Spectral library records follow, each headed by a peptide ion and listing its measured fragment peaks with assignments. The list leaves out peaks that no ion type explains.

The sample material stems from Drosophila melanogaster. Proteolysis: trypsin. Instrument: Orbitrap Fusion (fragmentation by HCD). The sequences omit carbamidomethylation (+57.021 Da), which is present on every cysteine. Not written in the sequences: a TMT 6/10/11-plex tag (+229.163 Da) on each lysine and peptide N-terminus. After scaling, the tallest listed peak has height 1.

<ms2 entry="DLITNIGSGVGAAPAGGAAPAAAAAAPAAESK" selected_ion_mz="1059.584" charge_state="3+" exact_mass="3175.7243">
<ms2>
  <peak x="141.1022" i="0.25" label="AP-CO internal"/>
  <peak x="169.0968" i="0.42" label="AP internal"/>
  <peak x="214.1181" i="0.06" label="GVG internal"/>
  <peak x="226.1184" i="0.14" label="PAG internal"/>
  <peak x="230.1693" i="0.24" label="whole tag"/>
  <peak x="240.1338" i="0.38" label="AAP internal"/>
  <peak x="257.1240" i="0.07" label="AGGA internal"/>
  <peak x="283.1393" i="0.25" label="PAGG internal"/>
  <peak x="285.1551" i="0.05" label="NIG internal"/>
  <peak x="311.1705" i="0.23" label="AAPA internal"/>
  <peak x="345.1966" i="0.13" label="b1"/>
  <peak x="354.1763" i="0.25" label="PAGGA internal"/>
  <peak x="369.1755" i="0.07" label="PAAE internal"/>
  <peak x="376.2748" i="0.27" label="y1"/>
  <peak x="382.2080" i="0.32" label="PAAAA internal"/>
  <peak x="425.2141" i="0.25" label="PAGGAA internal"/>
  <peak x="453.2453" i="0.16" label="PAAAAA internal"/>
  <peak x="458.2805" i="0.15" label="b2"/>
  <peak x="463.3081" i="0.22" label="y2"/>
  <peak x="543.3701" i="0.05" label="a3"/>
  <peak x="571.3657" i="0.27" label="b3"/>
  <peak x="592.3502" i="0.09" label="y3"/>
  <peak x="629.3576" i="0.10" label="y12++"/>
  <peak x="663.3871" i="0.13" label="y4"/>
  <peak x="672.4131" i="0.11" label="b4"/>
  <peak x="734.4170" i="0.06" label="y5"/>
  <peak x="786.4561" i="0.43" label="b5"/>
  <peak x="831.4766" i="1.00" label="y6"/>
  <peak x="899.5383" i="0.29" label="b6"/>
  <peak x="902.5123" i="0.33" label="y7"/>
  <peak x="956.5642" i="0.15" label="b7"/>
  <peak x="973.5551" i="0.16" label="y8"/>
  <peak x="974.5539" i="0.17" label="y8 isotope"/>
  <peak x="1044.5890" i="0.24" label="y9"/>
  <peak x="1100.6084" i="0.14" label="b9"/>
  <peak x="1101.6177" i="0.19" label="b9 isotope"/>
  <peak x="1115.6272" i="0.15" label="y10"/>
  <peak x="1199.6798" i="0.11" label="b10"/>
  <peak x="1200.6818" i="0.17" label="b10 isotope"/>
  <peak x="1256.7009" i="0.09" label="b11"/>
  <peak x="1327.7384" i="0.19" label="b12"/>
  <peak x="1354.7480" i="0.14" label="y13"/>
  <peak x="1355.7538" i="0.22" label="y13 isotope"/>
  <peak x="1398.7684" i="0.26" label="b13"/>
</ms2>
</ms2>
Certainty: high, 99%

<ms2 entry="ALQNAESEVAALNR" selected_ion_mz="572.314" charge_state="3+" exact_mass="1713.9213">
<ms2>
  <peak x="158.0922" i="0.22" label="y1-NH3"/>
  <peak x="175.1187" i="0.49" label="y1"/>
  <peak x="189.0863" i="0.15" label="ES-CO internal"/>
  <peak x="217.0814" i="0.28" label="ES internal"/>
  <peak x="228.1345" i="0.14" label="LN internal"/>
  <peak x="230.1698" i="0.48" label="whole tag"/>
  <peak x="272.1347" i="0.12" label="y2-NH3"/>
  <peak x="273.2116" i="0.15" label="a1"/>
  <peak x="289.1613" i="0.21" label="y2"/>
  <peak x="301.2075" i="0.32" label="b1"/>
  <peak x="316.1514" i="0.12" label="SEV internal"/>
  <peak x="414.2900" i="0.69" label="b2"/>
  <peak x="473.2823" i="0.42" label="y4"/>
  <peak x="542.3505" i="1.00" label="b3"/>
  <peak x="544.3196" i="0.89" label="y5"/>
  <peak x="643.3878" i="0.67" label="y6"/>
  <peak x="656.3904" i="0.81" label="b4"/>
  <peak x="727.4309" i="0.35" label="b5"/>
  <peak x="856.4744" i="0.15" label="b6"/>
  <peak x="859.4597" i="0.51" label="y8"/>
  <peak x="925.4876" i="0.13" label="b7-H2O"/>
  <peak x="970.4924" i="0.14" label="y9-H2O"/>
  <peak x="988.5052" i="0.25" label="y9"/>
</ms2>
</ms2>
Certainty: high, 99%

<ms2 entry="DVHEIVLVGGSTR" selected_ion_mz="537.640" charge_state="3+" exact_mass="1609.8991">
<ms2>
  <peak x="110.0712" i="0.56" label="imm. H"/>
  <peak x="112.0868" i="0.03" label="imm. R-NH3"/>
  <peak x="158.0922" i="0.09" label="y1-NH3"/>
  <peak x="175.1187" i="0.24" label="y1"/>
  <peak x="185.1646" i="0.10" label="IV-CO internal"/>
  <peak x="213.1594" i="0.08" label="IV internal"/>
  <peak x="230.1696" i="0.22" label="whole tag"/>
  <peak x="237.1341" i="0.02" label="VH internal"/>
  <peak x="259.1395" i="0.06" label="y2-NH3"/>
  <peak x="267.1084" i="0.03" label="HE internal"/>
  <peak x="291.1653" i="0.70" label="b3++"/>
  <peak x="345.1965" i="0.26" label="b1"/>
  <peak x="346.1710" i="0.03" label="y3-NH3"/>
  <peak x="355.6867" i="1.00" label="b4++"/>
  <peak x="366.1762" i="0.03" label="VHE internal"/>
  <peak x="403.1929" i="0.03" label="y4-NH3"/>
  <peak x="412.2286" i="0.23" label="b5++"/>
  <peak x="416.2701" i="0.11" label="a2"/>
  <peak x="420.2195" i="0.04" label="y4"/>
  <peak x="444.2650" i="0.46" label="b2"/>
  <peak x="460.2145" i="0.07" label="y5-NH3"/>
  <peak x="461.7625" i="0.04" label="b6++"/>
  <peak x="477.2408" i="0.32" label="y5"/>
  <peak x="553.3288" i="0.05" label="a3"/>
  <peak x="559.2830" i="0.03" label="y6-NH3"/>
  <peak x="576.3092" i="0.32" label="y6"/>
  <peak x="581.3239" i="0.33" label="b3"/>
  <peak x="682.3709" i="0.05" label="a4"/>
  <peak x="689.3929" i="0.35" label="y7"/>
  <peak x="710.3663" i="0.28" label="b4"/>
  <peak x="788.4612" i="0.25" label="y8"/>
  <peak x="823.4504" i="0.05" label="b5"/>
  <peak x="901.5455" i="0.09" label="y9"/>
  <peak x="1030.5862" i="0.03" label="y10"/>
</ms2>
</ms2>
Certainty: high, 99%